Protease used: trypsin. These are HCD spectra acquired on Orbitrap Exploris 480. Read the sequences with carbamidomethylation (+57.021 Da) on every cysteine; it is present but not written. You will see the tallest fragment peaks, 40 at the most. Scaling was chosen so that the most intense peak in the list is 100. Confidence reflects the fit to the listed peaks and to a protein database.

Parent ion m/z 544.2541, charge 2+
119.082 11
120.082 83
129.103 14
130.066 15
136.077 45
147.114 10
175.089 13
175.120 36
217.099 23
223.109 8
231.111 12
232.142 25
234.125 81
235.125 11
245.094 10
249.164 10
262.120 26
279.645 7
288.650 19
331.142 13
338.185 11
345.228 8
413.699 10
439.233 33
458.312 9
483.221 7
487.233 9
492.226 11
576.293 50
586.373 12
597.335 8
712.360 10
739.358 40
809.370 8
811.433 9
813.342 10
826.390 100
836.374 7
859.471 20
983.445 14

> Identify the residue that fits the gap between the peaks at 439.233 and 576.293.
The spacing comes out at 137.060. That corresponds to histidine (H), residue mass 137.059.

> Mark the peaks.
175.12 = y1+; 338.19 = y2+; 439.23 = y3+; 576.29 = y4+; 288.65 = y4++; 739.36 = y5+; 826.39 = y6+; 413.70 = y6++; 487.23 = y7++; 262.12 = b2+; 279.65 = y4-H2O++; 809.37 = y6-NH3+; 245.09 = b2-NH3+; 331.14 = b3-H2O+; 234.13 = a2+; 120.08 = imm(F); 136.08 = imm(Y)

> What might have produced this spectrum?
1. NFSYHTYR (confidence 0.99)

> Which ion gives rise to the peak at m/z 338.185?
Peak m/z 338.185 -> y2+: the last 2 residues (YR), charge 1+.

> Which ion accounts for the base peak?
The peak at m/z 826.390 belongs to y6+, i.e. the last 6 residues (SYHTYR), charge 1+.

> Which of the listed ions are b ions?
b2.